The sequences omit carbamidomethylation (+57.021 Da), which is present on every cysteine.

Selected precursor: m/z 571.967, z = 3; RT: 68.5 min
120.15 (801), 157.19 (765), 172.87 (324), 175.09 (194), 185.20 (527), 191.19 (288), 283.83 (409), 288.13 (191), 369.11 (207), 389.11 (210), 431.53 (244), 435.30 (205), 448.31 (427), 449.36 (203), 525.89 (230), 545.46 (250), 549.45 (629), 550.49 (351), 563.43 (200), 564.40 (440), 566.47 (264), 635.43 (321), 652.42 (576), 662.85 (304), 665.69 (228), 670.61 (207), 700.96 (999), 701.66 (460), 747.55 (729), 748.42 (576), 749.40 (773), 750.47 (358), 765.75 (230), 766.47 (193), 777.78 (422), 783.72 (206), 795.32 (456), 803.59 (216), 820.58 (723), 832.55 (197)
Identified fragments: 120.15 -> immonium F; 157.19 -> a2 or y1-H2O; 175.09 -> y1; 185.20 -> b2; 435.30 -> y3; 564.40 -> y4; 635.43 -> y5; 652.42 -> y12²⁺; 700.96 -> y13²⁺; 749.40 -> y6; 750.47 -> y6 M+1; 765.75 -> y14²⁺; 820.58 -> y7
ID: AIEPPGETVANAELFR
Est. probability: 99%
Explained intensity: 45%; Cleavages seen: 9 of 15; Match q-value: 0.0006; Source protein: Putative molybdopterin oxidoreductase (TK0001_4093, A0A2N9ATN1); Protein's organism: Methylorubrum extorquens; Residues the ladder does not order: A1-I2, P5-V9, L14-F15

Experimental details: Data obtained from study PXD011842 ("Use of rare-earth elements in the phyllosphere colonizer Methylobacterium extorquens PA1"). The analysed material came from Methylorubrum extorquens PA1. Experimental condition: strain: PA1; material: bacterial cells. Digestion protease: trypsin. Data were collected with HCD fragmentation on Orbitrap Fusion. MS2 resolution: low (0.5 m/z tolerance).